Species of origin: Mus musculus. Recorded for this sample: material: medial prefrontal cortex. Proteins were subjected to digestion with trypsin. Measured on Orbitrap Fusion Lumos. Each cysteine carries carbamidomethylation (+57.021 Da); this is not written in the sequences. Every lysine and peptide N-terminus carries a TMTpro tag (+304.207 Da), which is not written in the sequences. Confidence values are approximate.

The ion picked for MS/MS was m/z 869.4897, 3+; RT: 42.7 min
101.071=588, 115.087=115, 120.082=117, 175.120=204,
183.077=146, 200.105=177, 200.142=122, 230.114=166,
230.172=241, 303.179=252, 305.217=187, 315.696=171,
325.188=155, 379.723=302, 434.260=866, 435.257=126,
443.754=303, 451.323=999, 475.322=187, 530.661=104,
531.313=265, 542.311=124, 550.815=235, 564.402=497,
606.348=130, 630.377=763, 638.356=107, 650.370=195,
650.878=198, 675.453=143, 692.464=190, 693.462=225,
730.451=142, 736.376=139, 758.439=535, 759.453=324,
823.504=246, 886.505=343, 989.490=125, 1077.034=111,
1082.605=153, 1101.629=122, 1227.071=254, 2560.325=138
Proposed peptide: EPVQQLTQAQVEQMQLK (0.99)
Modified residues: only the fixed ones; Monoisotopic mass: 2605.4395 Da; Precursor error: +3.0 ppm; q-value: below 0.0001; Source protein: Spermidine synthase (Srm, Q64674); Residues: 261-277; Species: Mus musculus
Labelled peaks: 451.323: y1, 564.402: y2, 692.464: y3, 823.504: y4, 434.260: b1, 531.313: b2, 630.377: b3, 758.439: b4, 886.505: b5, 1082.605: b7-H2O, 200.105: internal-QA, 230.114: internal-TQ, 325.188: internal-PVQ, 101.071: immonium Q, 305.217: cleaved tag